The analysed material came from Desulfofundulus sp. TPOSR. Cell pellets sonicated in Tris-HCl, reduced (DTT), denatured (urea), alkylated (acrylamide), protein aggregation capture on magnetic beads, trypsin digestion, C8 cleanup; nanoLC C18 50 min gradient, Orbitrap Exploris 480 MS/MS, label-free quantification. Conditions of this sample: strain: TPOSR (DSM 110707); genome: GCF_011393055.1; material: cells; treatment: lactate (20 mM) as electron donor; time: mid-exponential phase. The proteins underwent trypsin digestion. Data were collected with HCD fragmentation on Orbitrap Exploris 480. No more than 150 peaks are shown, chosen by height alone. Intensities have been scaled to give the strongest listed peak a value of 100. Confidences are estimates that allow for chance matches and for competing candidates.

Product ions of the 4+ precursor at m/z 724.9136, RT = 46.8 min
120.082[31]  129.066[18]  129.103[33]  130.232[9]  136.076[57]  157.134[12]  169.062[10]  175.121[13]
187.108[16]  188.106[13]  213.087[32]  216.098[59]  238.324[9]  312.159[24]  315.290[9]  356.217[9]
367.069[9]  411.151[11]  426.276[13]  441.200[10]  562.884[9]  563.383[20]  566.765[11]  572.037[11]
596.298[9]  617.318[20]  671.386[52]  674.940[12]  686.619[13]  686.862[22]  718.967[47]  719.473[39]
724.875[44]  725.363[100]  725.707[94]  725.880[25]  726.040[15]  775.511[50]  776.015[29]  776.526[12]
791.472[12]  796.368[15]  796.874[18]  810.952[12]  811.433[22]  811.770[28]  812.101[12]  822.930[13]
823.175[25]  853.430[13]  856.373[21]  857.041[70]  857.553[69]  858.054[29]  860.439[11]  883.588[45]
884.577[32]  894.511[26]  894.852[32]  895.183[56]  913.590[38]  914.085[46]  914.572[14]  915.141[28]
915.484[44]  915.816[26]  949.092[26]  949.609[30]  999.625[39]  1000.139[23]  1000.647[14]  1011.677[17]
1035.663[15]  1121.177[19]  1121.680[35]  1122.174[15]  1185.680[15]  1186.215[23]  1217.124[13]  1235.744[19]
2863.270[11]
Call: TNPDVEGDATALYLAQLIKPLGLKVTR
Confidence: 99%
Modified residues: none
Calculated monoisotopic mass: 2895.6070 Da
Mass error: +6.3 ppm
Neutral mass: 2895.625 Da
Specificity: one end was not made by the enzyme
Labelled peaks:
y15²⁺	857.04
b2	216.10
Y immonium	136.08
y25³⁺ 2nd isotope	895.18
y14²⁺	775.51
y13²⁺	718.97
y16²⁺ isotope	914.09
y8	883.59
y18²⁺	999.63
y13²⁺ isotope	719.47
y16²⁺	913.59
y21²⁺ isotope	1121.68
internal-PD	213.09
y25³⁺ isotope	894.85
y14²⁺ isotope	776.02
y25³⁺	894.51
y17²⁺	949.09
y21²⁺	1121.18
y9	1011.68
y22²⁺	1185.68
y21²⁺ 2nd isotope	1122.17
a2	188.11
y1	175.12
y12-NH3²⁺	674.94
b4-NH3	411.15
internal-PDVE	441.20
y10²⁺	562.88